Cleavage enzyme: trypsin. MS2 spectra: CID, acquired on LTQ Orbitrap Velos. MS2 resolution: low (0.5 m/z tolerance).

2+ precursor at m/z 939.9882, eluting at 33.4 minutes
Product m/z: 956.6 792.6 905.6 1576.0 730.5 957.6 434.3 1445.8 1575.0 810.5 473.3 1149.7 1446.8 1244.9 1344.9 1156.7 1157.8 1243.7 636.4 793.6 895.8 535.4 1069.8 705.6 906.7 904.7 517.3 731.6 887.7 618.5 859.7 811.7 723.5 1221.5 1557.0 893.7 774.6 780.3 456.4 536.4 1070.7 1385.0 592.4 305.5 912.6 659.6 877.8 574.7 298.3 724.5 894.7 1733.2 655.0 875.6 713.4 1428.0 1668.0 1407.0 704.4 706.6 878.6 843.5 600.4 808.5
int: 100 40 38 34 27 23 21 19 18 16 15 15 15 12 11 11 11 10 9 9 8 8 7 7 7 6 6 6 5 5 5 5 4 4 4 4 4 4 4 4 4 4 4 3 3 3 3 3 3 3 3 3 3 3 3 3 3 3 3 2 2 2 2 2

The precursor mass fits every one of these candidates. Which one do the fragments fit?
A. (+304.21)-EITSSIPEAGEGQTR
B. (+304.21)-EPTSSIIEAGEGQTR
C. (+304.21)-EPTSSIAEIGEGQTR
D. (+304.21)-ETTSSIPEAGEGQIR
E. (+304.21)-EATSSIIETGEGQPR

Choice D ((+304.21)-ETTSSIPEAGEGQIR). Matched b and y ions per candidate: 3 for A, 3 for B, 3 for C, 17 for D and 5 for E.

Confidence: high, 99%
Labelled peaks: y4 at 473.3 | y6 at 659.6 | y7 at 730.5 | y9 at 956.6 | y10 at 1069.8 | y11 at 1156.7 | y12 at 1243.7 | y13 at 1344.9 | y14 at 1445.8 | b1 at 434.3 | b2 at 535.4 | b3 at 636.4 | b5 at 810.5 | b8 at 1149.7 | y4-NH3 at 456.4 | y7-NH3 at 713.4 | b2-H2O at 517.3 | b3-H2O at 618.5 | b4-H2O at 705.6 | b5-H2O at 792.6 | b6-H2O at 905.6 | b2 isotope at 536.4 | b4-H2O isotope at 706.6 | y7 isotope at 731.6 | b5-H2O isotope at 793.6 | b6-H2O isotope at 906.7 | y9 isotope at 957.6 | y10 isotope at 1070.7 | y14 isotope at 1446.8